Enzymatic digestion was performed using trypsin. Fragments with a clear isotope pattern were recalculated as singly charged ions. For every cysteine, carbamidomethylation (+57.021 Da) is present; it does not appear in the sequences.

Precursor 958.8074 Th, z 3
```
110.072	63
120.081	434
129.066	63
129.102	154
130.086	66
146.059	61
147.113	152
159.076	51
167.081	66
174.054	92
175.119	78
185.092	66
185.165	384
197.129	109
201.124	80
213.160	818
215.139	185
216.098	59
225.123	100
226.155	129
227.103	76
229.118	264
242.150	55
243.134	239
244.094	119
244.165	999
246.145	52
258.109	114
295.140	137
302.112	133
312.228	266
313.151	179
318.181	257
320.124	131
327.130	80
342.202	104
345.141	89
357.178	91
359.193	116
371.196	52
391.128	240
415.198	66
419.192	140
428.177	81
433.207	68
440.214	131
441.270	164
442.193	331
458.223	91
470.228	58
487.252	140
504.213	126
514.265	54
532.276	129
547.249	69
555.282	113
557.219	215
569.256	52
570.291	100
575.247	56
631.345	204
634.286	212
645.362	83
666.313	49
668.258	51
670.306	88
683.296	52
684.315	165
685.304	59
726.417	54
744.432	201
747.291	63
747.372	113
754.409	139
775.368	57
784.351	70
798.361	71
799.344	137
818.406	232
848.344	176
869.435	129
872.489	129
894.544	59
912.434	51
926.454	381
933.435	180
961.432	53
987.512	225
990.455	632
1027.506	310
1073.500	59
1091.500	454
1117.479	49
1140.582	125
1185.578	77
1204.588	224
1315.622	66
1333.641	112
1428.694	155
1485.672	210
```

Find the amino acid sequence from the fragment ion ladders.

Since the precursor at m/z 958.8074 has charge 3+, its neutral mass is 2873.400 Da.

Reading the y ions from the C-terminus, with water plus a proton (19.018) as the start:
y1 147.113: +128.095 = K
y2 244.165: +97.052 = P
y3 359.193: +115.028 = D
y4 487.252: +128.059 = Q
y5 634.286: +147.034 = M(+15.99)
y6 747.372: +113.086 = L/I
y7 818.406: +71.034 = A
y8 933.435: +115.029 = D
y9 990.455: +57.020 = G
y10 1091.500: +101.045 = T
y11 1204.588: +113.088 = L/I
y12 1333.641: +129.053 = E
Beyond the last y ion, up to the whole peptide (MH+): 1540.77 = an unread stretch

Start at 1.007 (a proton) and follow the b series from the N-terminus:
b2 213.160: +212.153 = a mass that would fit L/I + V
b3 312.228: +99.068 = V
b4 441.270: +129.042 = E
b5 631.345: +190.075 = W(+3.99)
b6 744.432: +113.087 = L/I
b7 872.489: +128.057 = Q
b8 987.512: +115.023 = D
b? 1428.694: +441.182 = an unread stretch

Between the cleavages of b 1428.694 and y 1333.641, by the precursor mass: 113.08 = L/I

Putting the steps together: <212.153>VEW(+3.99)LQD<441.182>LELTGDALM(+15.99)QDPK. This is not a full sequence. L stands for leucine or isoleucine, which have the same mass.

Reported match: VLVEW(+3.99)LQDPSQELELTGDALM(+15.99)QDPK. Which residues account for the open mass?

212.153 = VL (calculated 212.152)
441.182 = PSQE (calculated 441.186)
Total: 2873.400 Da calculated, 2873.400 Da from the precursor.

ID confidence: fairly high
Identified fragments: 147.113 -> y1, 244.165 -> y2, 359.193 -> y3, 487.252 -> y4, 634.286 -> y5, 747.372 -> y6, 818.406 -> y7, 933.435 -> y8, 990.455 -> y9, 1091.500 -> y10, 1204.588 -> y11, 1333.641 -> y12, 213.160 -> b2, 312.228 -> b3, 441.270 -> b4, 631.345 -> b5, 744.432 -> b6, 872.489 -> b7, 987.512 -> b8, 1428.694 -> b12, 129.102 -> y1-H2O, 130.086 -> y1-NH3, 226.155 -> y2-H2O, 470.228 -> y4-NH3, 570.291 -> y5-CH4SO, 754.409 -> y7-CH4SO, 869.435 -> y8-CH4SO, 926.454 -> y9-CH4SO, 1027.506 -> y10-CH4SO, 1073.500 -> y10-H2O, 1140.582 -> y11-CH4SO, 1315.622 -> y12-H2O, 726.417 -> b6-H2O, 185.165 -> a2, 159.076 -> int. TG, 167.081 -> int. PS-H2O, 185.092 -> int. PS, 197.129 -> int. LT-H2O, 201.124 -> int. VE-CO, 215.139 -> int. LT, 216.098 -> int. SQ, 225.123 -> int. EL-H2O, 229.118 -> int. VE, 242.150 -> int. LQ, 243.134 -> int. EL, 244.094 -> int. QD, 258.109 -> int. QE, 295.140 -> int. PSQ-H2O, 302.112 -> int. EW(+3.99)-H2O, 313.151 -> int. PSQ, 320.124 -> int. EW(+3.99), 327.130 -> int. SQE-H2O, 342.202 -> int. LVE, 345.141 -> int. SQE, 357.178 -> int. LQD, 391.128 -> int. M(+15.99)QD, 415.198 -> int. EW(+3.99)L-H2O, 419.192 -> int. VEW(+3.99), 428.177 -> int. QDPS, 433.207 -> int. EW(+3.99)L, 442.193 -> int. PSQE, 458.223 -> int. SQEL, 504.213 -> int. LM(+15.99)QD, 532.276 -> int. LVEW(+3.99), 547.249 -> int. W(+3.99)LQD, 684.315 -> int. PSQELE